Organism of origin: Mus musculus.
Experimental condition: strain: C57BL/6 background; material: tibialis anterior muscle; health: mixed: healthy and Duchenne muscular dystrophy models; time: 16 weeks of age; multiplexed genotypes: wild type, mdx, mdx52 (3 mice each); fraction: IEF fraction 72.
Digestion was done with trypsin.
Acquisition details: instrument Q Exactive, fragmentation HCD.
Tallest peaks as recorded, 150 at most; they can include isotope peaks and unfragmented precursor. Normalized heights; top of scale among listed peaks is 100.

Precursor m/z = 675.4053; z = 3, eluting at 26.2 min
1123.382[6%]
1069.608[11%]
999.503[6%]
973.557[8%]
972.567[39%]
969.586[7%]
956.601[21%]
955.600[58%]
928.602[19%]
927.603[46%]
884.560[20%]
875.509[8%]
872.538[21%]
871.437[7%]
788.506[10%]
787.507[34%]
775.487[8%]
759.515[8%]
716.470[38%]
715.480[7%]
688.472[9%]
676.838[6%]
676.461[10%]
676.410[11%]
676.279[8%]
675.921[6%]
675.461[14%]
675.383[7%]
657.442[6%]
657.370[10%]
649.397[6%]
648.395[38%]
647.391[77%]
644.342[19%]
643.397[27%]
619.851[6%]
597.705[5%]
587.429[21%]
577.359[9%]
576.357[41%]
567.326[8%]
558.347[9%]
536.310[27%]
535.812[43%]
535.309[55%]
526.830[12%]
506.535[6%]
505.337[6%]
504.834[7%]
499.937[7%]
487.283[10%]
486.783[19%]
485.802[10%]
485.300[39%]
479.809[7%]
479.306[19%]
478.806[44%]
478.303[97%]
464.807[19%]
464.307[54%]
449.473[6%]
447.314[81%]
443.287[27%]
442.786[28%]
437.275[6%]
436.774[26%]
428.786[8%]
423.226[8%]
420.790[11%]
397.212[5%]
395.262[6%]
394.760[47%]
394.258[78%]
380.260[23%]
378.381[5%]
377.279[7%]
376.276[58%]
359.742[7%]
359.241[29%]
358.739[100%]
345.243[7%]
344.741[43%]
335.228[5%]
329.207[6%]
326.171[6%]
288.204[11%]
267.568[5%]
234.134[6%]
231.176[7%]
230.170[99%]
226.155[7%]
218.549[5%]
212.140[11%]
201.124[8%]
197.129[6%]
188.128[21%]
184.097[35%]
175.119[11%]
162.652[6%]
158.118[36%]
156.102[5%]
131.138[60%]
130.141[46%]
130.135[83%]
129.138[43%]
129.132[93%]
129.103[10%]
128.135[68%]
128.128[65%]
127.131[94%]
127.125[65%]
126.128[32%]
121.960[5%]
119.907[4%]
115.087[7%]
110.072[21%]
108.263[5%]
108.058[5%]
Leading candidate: (+229.16)-K(+229.16)EAPAPPK(+100.02)AEAK(+229.16) (0.90)
PTMs: a TMT 6/10/11-plex tag on the N-terminus, a TMT 6/10/11-plex tag on K1, succinylation on K8 and a TMT 6/10/11-plex tag on K12 | Chemical formula: C83[13C]12H157N18[15N]3O26 | Bond coverage: 11 of 11 | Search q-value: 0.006 | Organism: Mus musculus | Observed mass: 2023.194 Da
Assignments: 126.128 reporter | 127.125 reporter | 127.131 reporter | 128.128 reporter | 128.135 reporter | 129.132 reporter | 129.138 reporter | 130.135 reporter | 130.141 reporter | 131.138 reporter | 230.170 intact tag | 231.176 intact tag isotope | 326.171 int(PK(+100.02)) | 358.739 b2 2+ | 359.241 b2 2+ isotope | 359.742 b2 2+ 2nd isotope | 376.276 y1 | 377.279 y1 isotope | 394.258 b3 2+ | 394.760 b3 2+ isotope | 395.262 b3 2+ 2nd isotope | 397.212 int(PK(+100.02)A) | 423.226 int(PPK(+100.02)) | 442.786 b4 2+ | 443.287 b4 2+ isotope | 447.314 y2 | 478.303 b5 2+ | 478.806 b5 2+ isotope | 479.306 b5 2+ 2nd isotope | 479.809 b5 2+ 3rd isotope | 486.783 y6 2+ | 487.283 y6 2+ isotope | 526.830 b6 2+ | 535.309 y7 2+ | 535.812 y7 2+ isotope | 536.310 y7 2+ 2nd isotope | 558.347 y3-H2O | 576.357 y3 | 577.359 y3 isotope | 587.429 b1 | 647.391 y4 | 648.395 y4 isotope | 649.397 y4 2nd isotope | 688.472 a2 | 716.470 b2 | 759.515 a3 | 787.507 b3 | 788.506 b3 isotope | 875.509 y5 | 884.560 b4 | 927.603 a5 | 928.602 a5 isotope | 955.600 b5 | 956.601 b5 isotope | 972.567 y6 | 1069.608 y7